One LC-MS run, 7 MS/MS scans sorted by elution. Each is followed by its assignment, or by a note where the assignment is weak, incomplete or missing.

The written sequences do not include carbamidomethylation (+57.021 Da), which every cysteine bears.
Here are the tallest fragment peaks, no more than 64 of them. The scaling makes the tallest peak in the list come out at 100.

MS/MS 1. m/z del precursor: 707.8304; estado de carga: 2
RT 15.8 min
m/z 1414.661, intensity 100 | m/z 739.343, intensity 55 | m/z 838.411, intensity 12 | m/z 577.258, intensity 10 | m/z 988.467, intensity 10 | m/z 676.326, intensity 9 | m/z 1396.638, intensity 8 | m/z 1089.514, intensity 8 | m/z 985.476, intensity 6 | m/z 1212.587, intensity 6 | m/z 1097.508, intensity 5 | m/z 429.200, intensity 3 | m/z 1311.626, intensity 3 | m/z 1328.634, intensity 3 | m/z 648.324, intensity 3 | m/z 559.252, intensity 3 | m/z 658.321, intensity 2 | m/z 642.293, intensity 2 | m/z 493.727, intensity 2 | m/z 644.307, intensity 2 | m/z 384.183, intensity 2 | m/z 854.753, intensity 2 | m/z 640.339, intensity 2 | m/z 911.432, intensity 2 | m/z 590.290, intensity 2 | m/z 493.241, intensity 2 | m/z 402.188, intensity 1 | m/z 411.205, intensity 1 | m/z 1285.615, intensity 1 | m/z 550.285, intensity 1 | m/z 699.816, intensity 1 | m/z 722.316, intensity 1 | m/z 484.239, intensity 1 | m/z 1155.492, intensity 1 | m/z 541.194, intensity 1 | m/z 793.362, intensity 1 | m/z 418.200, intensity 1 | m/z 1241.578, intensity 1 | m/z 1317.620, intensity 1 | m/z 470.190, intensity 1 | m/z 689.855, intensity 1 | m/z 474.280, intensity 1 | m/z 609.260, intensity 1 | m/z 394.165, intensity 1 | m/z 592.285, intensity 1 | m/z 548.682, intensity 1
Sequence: SDGGLFVPHSENR - very likely, 90%
Peak identities:
418.200 y3
642.293 y5
739.343 y6
838.411 y7
985.476 y8
493.241 y8^2
577.258 b6
676.326 b7
722.316 y6-17
484.239 y8-18^2
559.252 b6-18
658.321 b7-18
1414.661 p

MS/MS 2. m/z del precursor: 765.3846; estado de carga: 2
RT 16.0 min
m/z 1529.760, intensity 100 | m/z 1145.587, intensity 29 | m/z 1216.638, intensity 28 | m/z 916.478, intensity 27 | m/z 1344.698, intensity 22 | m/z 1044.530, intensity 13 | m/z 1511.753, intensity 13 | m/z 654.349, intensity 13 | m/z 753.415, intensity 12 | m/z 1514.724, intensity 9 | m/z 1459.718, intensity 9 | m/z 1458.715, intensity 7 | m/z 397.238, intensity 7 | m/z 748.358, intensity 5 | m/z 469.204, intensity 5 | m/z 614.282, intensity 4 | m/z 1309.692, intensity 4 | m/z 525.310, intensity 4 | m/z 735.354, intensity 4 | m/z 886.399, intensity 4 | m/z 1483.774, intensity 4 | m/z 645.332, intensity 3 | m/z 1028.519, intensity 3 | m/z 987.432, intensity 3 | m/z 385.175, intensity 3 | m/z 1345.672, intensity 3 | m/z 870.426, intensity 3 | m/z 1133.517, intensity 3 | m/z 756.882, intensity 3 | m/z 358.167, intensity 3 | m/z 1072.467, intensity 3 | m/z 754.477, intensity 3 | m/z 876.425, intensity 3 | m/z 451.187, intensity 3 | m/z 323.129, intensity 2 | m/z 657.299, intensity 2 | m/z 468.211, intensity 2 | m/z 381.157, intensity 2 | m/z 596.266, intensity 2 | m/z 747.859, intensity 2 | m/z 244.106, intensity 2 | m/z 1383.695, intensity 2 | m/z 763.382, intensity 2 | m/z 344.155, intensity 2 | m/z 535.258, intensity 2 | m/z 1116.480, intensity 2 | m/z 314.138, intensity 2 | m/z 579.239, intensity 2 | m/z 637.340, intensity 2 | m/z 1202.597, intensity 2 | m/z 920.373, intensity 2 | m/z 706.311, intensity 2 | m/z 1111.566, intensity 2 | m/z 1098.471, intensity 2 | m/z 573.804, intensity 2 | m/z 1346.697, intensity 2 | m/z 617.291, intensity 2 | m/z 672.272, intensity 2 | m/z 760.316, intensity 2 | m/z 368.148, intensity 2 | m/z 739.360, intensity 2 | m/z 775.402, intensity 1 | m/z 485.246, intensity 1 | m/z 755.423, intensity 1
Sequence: ANGAATQYVEQHLK - near certain, 99%
Peak identities:
525.310 y4
654.349 y5
753.415 y6
916.478 y7
1044.530 y8
1145.587 y9
1216.638 y10
1344.698 y12
1458.715 y13
314.138 b4
385.175 b5
614.282 b7
876.425 b9
1133.517 b11
368.148 b5-17
468.211 b6-18
469.204 b6-17
596.266 b7-18
760.316 b8-17
987.432 b10-18
1116.480 b11-17
756.882 p-17^2
1529.760 p
1459.718 y13+i

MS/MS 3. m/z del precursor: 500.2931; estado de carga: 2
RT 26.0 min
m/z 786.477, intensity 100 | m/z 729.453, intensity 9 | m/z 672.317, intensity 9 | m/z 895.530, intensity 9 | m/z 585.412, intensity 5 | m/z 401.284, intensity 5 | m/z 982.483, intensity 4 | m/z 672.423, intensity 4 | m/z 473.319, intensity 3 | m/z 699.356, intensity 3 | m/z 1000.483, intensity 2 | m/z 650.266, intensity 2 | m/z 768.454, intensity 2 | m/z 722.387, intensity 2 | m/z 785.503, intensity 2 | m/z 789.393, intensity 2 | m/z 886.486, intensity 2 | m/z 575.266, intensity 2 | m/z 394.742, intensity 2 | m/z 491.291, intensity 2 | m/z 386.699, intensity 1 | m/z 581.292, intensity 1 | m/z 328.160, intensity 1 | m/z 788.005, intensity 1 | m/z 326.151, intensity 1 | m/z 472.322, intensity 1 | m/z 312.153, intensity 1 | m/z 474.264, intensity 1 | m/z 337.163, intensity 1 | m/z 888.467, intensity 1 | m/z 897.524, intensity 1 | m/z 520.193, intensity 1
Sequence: NVGGSIALLR - near certain, 99%
Peak identities:
401.284 y3
472.322 y4
729.453 y7
786.477 y8
328.160 b4
491.291 p-18^2

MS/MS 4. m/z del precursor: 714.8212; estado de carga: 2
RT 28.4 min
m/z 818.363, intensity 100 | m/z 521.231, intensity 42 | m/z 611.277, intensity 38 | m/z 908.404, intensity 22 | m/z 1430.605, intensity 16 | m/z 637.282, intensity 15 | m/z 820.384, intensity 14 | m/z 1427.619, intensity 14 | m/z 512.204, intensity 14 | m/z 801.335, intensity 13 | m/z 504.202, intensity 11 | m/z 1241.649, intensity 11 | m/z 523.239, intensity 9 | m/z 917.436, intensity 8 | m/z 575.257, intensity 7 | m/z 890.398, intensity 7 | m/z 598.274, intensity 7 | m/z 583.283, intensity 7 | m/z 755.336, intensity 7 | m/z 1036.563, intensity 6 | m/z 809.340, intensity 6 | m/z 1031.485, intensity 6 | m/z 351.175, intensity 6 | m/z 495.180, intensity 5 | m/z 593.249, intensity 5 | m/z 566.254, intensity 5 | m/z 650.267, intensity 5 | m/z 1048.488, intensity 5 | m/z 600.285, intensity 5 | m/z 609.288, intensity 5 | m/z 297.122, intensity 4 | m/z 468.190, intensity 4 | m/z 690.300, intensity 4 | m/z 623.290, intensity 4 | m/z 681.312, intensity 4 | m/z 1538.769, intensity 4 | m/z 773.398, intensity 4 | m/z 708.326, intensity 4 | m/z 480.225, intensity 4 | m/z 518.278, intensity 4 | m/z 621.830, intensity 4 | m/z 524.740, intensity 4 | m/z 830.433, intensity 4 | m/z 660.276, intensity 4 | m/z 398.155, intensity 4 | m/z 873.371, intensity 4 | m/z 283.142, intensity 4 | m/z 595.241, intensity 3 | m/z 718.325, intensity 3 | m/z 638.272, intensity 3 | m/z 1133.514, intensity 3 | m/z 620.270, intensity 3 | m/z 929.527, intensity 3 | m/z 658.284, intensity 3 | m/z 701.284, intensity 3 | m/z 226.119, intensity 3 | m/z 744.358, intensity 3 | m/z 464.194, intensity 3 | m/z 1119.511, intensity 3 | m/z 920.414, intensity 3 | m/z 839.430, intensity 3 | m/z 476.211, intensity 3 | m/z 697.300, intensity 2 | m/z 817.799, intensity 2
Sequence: YFSNVPAEPQNY - near certain, 99%
Peak identities:
521.231 y4
650.267 y5
818.363 y7
917.436 y8
1031.485 y9
512.204 b4
611.277 b5
708.326 b6
908.404 b8
1133.514 b10
504.202 y4-17
801.335 y7-17
495.180 b4-17
890.398 b8-18
283.142 a2
583.283 a5

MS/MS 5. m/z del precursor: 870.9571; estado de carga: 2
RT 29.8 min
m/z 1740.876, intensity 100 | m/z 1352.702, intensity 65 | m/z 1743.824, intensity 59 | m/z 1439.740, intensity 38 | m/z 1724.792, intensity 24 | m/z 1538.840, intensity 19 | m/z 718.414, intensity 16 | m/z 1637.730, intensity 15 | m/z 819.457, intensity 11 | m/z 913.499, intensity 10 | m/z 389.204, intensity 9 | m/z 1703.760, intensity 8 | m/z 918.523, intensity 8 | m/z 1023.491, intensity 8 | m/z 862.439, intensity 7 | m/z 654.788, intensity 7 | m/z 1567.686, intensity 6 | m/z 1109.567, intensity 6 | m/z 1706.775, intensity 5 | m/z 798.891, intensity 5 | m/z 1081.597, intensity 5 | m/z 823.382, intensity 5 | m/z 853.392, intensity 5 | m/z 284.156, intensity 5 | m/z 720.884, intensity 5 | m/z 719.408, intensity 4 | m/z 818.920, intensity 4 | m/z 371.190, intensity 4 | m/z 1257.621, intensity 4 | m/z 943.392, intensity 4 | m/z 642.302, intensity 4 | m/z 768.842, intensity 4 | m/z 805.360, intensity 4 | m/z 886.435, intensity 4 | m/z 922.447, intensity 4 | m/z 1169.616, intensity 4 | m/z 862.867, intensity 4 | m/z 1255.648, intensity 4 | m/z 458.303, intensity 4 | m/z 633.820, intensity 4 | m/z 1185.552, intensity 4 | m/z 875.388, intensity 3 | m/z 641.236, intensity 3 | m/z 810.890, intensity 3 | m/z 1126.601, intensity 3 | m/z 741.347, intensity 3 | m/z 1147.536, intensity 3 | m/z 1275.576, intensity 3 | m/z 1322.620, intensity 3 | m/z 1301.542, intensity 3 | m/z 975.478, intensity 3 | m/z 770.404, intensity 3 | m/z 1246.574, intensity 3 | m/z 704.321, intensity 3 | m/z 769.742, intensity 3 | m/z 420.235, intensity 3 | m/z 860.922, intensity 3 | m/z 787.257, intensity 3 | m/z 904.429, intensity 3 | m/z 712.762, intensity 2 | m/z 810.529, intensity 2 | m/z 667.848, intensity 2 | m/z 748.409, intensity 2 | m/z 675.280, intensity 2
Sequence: TTVSPSSYVTPYTPLK - near certain, 99%
Peak identities:
458.303 y4
718.414 y6
819.457 y7
918.523 y8
1081.597 y9
1255.648 y11
1352.702 y12
1439.740 y13
1538.840 y14
389.204 b4
823.382 b8
922.447 b9
1023.491 b10
667.848 y12-18^2
284.156 b3-18
371.190 b4-18
642.302 b7-18
805.360 b8-18
904.429 b9-18
862.439 p-17^2

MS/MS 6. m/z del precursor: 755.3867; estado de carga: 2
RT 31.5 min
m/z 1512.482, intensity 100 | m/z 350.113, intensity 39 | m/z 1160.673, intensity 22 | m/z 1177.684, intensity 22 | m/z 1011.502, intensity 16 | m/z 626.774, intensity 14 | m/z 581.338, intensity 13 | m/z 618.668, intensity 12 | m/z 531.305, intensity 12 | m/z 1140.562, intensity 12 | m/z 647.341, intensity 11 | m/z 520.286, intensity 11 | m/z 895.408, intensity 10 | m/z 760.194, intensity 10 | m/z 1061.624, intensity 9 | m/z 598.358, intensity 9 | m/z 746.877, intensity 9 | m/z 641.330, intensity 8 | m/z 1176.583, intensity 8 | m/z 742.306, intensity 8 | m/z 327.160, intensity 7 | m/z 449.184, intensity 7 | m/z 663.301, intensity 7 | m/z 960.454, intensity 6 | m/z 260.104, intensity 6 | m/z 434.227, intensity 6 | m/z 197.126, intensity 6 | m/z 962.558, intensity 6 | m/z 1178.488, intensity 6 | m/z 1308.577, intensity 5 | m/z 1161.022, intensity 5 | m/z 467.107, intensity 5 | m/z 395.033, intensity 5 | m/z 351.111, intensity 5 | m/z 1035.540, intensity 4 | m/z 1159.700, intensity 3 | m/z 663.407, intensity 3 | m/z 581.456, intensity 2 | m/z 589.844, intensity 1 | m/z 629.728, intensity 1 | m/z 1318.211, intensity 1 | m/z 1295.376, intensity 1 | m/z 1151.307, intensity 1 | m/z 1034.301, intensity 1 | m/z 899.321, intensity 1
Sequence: ITGVQVLHNVVCGN - likely, 65%
Peak identities:
350.113 y3
449.184 y4
1011.502 y9
598.358 b6
962.558 b9
1061.624 b10
531.305 b10^2
1160.673 b11
895.408 y8-17
197.126 b2-18
581.338 b6-17
746.877 p-17^2

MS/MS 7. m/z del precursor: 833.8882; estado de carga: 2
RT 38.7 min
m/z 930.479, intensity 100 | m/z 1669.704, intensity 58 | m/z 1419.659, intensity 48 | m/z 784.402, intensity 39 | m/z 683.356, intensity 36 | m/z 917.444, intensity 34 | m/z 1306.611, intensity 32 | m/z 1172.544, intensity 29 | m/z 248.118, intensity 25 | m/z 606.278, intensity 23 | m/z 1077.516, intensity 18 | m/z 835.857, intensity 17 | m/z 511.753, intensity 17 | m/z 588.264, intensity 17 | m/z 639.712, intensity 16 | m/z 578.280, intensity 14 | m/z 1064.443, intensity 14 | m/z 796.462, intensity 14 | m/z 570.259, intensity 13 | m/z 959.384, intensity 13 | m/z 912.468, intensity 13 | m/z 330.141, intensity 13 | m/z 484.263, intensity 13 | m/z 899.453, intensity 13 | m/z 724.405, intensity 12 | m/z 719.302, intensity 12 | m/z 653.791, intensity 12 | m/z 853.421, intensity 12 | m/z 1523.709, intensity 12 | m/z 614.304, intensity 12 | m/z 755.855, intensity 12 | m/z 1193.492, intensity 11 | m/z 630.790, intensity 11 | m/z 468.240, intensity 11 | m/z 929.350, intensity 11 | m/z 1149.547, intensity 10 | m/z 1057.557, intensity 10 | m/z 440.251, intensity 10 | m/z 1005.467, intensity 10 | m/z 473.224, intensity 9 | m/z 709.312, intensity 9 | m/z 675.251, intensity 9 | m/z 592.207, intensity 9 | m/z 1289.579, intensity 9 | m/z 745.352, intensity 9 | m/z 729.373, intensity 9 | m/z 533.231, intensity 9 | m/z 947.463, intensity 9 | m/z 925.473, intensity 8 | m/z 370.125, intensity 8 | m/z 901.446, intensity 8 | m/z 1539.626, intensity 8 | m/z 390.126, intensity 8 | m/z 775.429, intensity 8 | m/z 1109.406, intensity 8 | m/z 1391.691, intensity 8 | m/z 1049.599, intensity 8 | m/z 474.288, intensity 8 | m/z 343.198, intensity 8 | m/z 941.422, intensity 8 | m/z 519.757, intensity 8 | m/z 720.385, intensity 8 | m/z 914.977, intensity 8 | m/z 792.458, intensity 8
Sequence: LEEMSFPTEELITQ - very likely, 90%
Peak identities:
248.118 y2
474.288 y4
930.479 y8
1077.516 y9
1064.443 b9
1193.492 b10
1419.659 b12
343.198 y3-18
912.468 y8-18
719.302 b6-18
683.356 int PTEELI

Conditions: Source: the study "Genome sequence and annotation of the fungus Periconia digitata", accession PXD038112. Source organism: Periconia digitata. Experimental condition: strain: Y3 (CNCM I-4278); material: mycelium. Enzyme: trypsin. The data come from timsTOF Pro.